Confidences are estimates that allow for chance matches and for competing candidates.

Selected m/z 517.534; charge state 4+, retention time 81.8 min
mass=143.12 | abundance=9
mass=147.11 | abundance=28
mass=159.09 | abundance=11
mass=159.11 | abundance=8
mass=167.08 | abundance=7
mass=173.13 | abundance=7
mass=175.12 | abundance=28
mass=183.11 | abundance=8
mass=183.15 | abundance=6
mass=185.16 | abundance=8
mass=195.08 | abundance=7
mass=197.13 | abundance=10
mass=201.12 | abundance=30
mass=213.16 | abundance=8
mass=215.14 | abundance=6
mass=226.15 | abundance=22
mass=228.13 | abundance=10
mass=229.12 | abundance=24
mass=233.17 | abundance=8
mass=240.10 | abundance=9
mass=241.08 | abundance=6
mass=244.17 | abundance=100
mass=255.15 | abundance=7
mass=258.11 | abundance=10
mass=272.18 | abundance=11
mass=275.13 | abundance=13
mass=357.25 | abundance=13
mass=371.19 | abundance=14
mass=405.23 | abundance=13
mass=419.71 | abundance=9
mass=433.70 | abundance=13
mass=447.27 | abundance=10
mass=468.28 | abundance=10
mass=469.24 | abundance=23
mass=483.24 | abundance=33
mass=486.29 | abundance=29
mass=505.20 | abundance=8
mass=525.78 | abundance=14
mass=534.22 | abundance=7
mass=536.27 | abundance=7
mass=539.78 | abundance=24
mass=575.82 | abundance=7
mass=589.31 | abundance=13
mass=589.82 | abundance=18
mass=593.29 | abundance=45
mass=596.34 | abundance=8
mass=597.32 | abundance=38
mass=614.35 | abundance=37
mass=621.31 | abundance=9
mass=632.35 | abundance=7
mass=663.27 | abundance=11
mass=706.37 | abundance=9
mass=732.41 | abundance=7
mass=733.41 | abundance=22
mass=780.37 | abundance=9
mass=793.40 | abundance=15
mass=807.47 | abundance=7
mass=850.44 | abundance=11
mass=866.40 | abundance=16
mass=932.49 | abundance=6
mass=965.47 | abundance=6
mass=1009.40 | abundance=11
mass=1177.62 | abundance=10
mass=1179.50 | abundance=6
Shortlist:
1. VEQKEDHVLVYIQELPK: confident
Chemical formula: C94H151N23O29 | Intensity explained: 54% | Cleavages seen: 10 of 16 | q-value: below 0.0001 | Precursor neutral mass: 2066.107 Da | Order not fixed by the main ion series: V1-E2, Q3-H7, Y11-I12
Peaks accounted for:
mz,ion
244.17,y2
597.32,y5-NH3
614.35,y5
483.24,b8++
201.12,a2
486.29,y4
147.11,y1
539.78,b9++
229.12,b2
226.15,y2-H2O
589.82,b10++ iso1
866.40,b7
371.19,internal-IQE
433.70,b7++
357.25,y3
589.31,b10++
468.28,y4-H2O
1177.62,b10
258.11,internal-EQ
240.10,internal-EQ-H2O
596.34,y5-H2O
185.16,internal-VL-CO
213.16,internal-VL
965.47,b8

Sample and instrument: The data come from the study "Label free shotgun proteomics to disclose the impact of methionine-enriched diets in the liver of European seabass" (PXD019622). The analysed material came from Dicentrarchus labrax. Recorded for this sample: material: liver; time: 85 days of feeding. Digestion of the proteins employed trypsin. Measurements were performed with Q Exactive as the instrument.